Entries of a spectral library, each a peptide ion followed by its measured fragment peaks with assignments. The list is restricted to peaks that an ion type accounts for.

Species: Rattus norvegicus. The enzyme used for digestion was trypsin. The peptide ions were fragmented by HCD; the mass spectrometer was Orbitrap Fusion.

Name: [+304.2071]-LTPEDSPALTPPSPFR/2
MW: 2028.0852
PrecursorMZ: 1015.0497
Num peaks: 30
120.081 38 imm F
158.092 36 y1-NH3
175.119 175 y1
282.145 70 PPS internal
305.214 391 cleaved tag
390.304 459 a1
402.214 92 y3-NH3
418.299 999 b1
419.240 97 y3
491.351 108 a2
501.336 58 b2-H2O
519.346 681 b2
603.325 56 y5
683.351 372 y6-NH3
700.378 665 y6
745.442 49 b4
801.425 93 y7
860.468 242 b5
914.510 47 y8
947.499 120 b6
1006.044 45 parent-H2O++
1082.599 219 y10
1115.592 84 b8
1151.620 49 y11-H2O
1169.631 924 y11
1228.673 53 b9
1284.657 79 y12
1329.721 46 b10
1510.752 471 y14
1611.800 122 y15
How sure: secure, 99%

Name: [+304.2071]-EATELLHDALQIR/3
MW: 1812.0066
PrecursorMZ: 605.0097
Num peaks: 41
158.092 78 y1-NH3
175.119 264 y1
223.155 36 LH-CO internal
242.150 56 LQ internal
251.150 78 LH internal
253.093 211 HD internal
271.177 68 y2-NH3
288.203 52 y2
300.155 46 DAL internal
305.215 92 cleaved tag
313.187 37 ALQ internal
324.130 68 HDA internal
366.178 36 LHD internal
399.235 35 y3-NH3
416.262 76 y3
426.738 422 y7++
428.214 37 DALQ internal
434.257 261 b1
437.215 89 LHDA internal
483.280 55 y8++
505.294 159 b2
529.346 144 y4
549.809 45 b7++
588.331 180 b3-H2O
600.383 691 y5
607.323 97 b8++
642.841 76 b9++
707.389 121 a4
715.410 869 y6
717.373 88 b4-H2O
735.385 999 b4
820.473 76 a5
835.443 41 y7-NH3
848.469 568 b5
852.468 623 y7
961.553 181 b6
965.553 200 y8
1078.636 67 y9
1207.678 56 y10
1308.729 48 y11
1379.764 33 y12
How sure: secure, 99%

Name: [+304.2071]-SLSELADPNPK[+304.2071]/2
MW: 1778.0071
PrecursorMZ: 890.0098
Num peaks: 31
212.103 51 PN internal
305.214 153 cleaved tag
364.251 37 a1
392.246 204 b1
451.320 99 y1
477.335 42 a2
487.320 26 b2-H2O
505.331 127 b2
530.362 13 y2-H2O
548.372 999 y2
564.368 13 a3
574.352 15 b3-H2O
592.362 90 b3
645.389 14 y3-NH3
662.415 66 y3
693.410 61 a4
703.394 33 b4-H2O
721.405 245 b4
741.458 15 y4-H2O
742.442 26 y4-NH3
759.468 620 y4
806.494 35 a5
834.489 170 b5
874.495 59 y5
881.005 14 parent-H2O++
905.526 121 b6
945.532 35 y6
1002.542 29 b7-H2O
1020.553 473 b7
1058.616 20 y7
1231.649 62 b9
How sure: secure, 99%